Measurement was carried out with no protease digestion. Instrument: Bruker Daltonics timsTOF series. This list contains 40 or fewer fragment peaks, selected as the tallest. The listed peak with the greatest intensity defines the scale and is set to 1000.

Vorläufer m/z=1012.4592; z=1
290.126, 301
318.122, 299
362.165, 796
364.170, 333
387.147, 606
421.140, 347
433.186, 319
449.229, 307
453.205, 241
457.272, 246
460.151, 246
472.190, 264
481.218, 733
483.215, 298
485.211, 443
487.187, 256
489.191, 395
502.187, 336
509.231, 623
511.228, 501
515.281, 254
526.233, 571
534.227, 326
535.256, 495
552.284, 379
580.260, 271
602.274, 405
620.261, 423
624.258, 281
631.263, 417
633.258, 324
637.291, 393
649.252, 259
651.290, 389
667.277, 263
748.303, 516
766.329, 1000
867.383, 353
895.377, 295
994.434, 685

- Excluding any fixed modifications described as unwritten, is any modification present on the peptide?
  The answer is no.

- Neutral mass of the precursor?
  Evaluating 1 × (m/z − 1.00728) gives 1011.452 Da.

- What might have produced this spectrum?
  VFDFAGEEV
Assignment confidence: firm

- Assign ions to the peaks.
  433.186 y4 | 651.290 y6 | 362.165 b3 | 509.231 b4 | 580.260 b5 | 637.291 b6 | 766.329 b7 | 895.377 b8 | 867.383 a8 | 994.434 precursor-H2O | 387.147 internal-AGEE